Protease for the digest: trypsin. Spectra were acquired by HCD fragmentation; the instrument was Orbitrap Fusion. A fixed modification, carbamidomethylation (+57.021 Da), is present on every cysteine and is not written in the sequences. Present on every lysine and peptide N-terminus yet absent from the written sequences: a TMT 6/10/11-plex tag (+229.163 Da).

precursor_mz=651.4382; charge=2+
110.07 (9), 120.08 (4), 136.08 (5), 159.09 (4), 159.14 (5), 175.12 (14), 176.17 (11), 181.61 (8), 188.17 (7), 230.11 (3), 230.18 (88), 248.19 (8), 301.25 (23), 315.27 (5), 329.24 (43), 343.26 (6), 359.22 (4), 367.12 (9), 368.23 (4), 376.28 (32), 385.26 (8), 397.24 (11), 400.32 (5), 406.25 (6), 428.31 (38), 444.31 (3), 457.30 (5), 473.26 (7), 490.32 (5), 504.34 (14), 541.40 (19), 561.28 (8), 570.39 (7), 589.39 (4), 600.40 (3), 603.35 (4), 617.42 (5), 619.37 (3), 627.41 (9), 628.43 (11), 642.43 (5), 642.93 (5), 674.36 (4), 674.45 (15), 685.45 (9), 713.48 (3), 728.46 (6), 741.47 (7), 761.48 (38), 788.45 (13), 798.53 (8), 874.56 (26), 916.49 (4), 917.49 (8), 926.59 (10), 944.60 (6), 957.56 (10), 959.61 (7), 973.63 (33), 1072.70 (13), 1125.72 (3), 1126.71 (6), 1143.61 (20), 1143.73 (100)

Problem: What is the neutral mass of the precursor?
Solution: Take the m/z, subtract 1.00728, multiply what remains by 2, and you get 1300.862 Da.

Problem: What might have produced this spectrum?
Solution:
* VVISGLQK 0.99

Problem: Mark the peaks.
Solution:
m/z 301.25: a1
m/z 329.24: b1
m/z 376.28: y1
m/z 400.32: a2
m/z 428.31: b2
m/z 504.34: y2
m/z 541.40: b3
m/z 600.40: y3-NH3
m/z 617.42: y3
m/z 628.43: b4
m/z 642.43: p-H2O++
m/z 642.93: p-NH3++
m/z 674.45: y4
m/z 685.45: b5
m/z 761.48: y5
m/z 798.53: b6
m/z 874.56: y6
m/z 926.59: b7
m/z 973.63: y7

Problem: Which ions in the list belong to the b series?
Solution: b1, b2, b3, b4, b5, b6 and b7.

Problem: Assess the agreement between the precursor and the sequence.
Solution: A theoretical m/z of 651.4315 puts the error at +10.3 ppm.

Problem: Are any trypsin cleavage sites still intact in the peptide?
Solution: None present.

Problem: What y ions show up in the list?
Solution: y1, y2, y3, y4, y5, y6 and y7.